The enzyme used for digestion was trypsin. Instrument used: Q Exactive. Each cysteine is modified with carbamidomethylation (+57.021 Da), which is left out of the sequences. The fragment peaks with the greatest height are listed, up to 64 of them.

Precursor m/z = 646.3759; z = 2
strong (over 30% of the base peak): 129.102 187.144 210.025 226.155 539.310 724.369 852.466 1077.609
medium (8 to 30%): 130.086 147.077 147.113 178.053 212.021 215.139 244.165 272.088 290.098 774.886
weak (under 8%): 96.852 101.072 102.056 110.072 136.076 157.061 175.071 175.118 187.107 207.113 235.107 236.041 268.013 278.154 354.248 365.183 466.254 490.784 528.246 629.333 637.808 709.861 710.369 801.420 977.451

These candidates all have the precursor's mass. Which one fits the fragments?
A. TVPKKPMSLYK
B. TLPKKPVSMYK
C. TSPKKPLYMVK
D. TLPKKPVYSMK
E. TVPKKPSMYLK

The peptide is TLPKKPVYSMK (D). b and y ions matched to peaks: 1 for A, 8 for B, 1 for C, 10 for D and 1 for E.

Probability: 99%
Assignments: 147.11 [y1]; 278.15 [y2]; 365.18 [y3]; 528.25 [y4]; 724.37 [y6]; 852.47 [y7]; 490.78 [y8^2]; 1077.61 [y9]; 539.31 [y9^2]; 215.14 [b2]; 129.10 [y1-H2O]; 130.09 [y1-NH3]; 187.14 [a2]; 226.16 [PK internal]; 354.25 [PKK internal]; 136.08 [imm. Y]